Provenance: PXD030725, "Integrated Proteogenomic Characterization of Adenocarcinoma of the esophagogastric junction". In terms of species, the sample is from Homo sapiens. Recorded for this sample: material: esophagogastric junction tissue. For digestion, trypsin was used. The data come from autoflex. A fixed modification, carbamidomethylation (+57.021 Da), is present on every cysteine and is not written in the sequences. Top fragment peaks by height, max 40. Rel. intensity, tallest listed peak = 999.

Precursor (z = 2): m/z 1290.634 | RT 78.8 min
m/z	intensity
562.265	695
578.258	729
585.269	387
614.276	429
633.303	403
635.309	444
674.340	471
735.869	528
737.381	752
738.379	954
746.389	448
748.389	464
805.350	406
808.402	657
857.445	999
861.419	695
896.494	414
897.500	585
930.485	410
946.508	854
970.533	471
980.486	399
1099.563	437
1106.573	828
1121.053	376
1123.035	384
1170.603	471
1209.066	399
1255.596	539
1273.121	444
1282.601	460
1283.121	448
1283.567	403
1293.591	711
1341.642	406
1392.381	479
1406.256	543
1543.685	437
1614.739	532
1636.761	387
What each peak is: y9 = 946.508; b8 = 857.445; b9 +L = 970.533; b10 +E = 1099.563
Peptide call: APPIYTDVLEFDDGTPATMSQIAK - uncertain